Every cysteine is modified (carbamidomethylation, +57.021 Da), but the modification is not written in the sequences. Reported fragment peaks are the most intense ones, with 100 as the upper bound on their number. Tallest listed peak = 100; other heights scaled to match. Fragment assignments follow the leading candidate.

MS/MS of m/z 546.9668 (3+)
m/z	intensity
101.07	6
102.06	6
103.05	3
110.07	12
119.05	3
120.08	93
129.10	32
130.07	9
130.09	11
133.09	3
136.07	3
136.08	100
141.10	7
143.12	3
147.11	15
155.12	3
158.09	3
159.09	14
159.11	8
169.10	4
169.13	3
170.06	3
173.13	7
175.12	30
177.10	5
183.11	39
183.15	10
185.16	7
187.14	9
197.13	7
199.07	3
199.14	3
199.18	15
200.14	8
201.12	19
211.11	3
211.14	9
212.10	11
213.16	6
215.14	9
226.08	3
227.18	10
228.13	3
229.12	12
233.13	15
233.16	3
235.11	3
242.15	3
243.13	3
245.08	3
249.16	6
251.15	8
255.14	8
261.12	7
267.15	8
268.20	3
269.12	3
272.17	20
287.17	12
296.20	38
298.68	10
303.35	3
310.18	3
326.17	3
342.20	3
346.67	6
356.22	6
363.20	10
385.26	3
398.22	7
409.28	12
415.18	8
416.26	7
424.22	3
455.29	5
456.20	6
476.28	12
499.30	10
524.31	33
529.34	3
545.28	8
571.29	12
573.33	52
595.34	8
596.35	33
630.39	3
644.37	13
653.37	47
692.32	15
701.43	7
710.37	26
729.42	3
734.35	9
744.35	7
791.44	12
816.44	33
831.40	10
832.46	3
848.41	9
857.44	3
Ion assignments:
imm Y	136.08
a2	155.12
y1-NH3	158.09
y1	175.12
b2	183.11
y2-NH3	255.14
a3	268.20
internal GPN	269.12
y2	272.17
b3	296.20
y5(2+)	298.68
internal ILD	342.20
y3	385.26
b4	409.28
internal LDAD	415.18
y4	499.30
b5	524.31
b6	595.34
y5	596.35
y6	653.37
b7	710.37
y7	816.44
Leading candidate: [Delta:H(2)C(2)]-VGILDADIYGPNIPR
Confidence: 65%
Close rivals: [Delta:H(2)C(2)]-VGLLDADIYGPNIPR (prob. 20%)
Leucine and isoleucine cannot be told apart here.

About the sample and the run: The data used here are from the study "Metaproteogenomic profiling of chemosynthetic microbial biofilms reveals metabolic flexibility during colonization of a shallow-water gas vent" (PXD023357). Digestion was done with trypsin.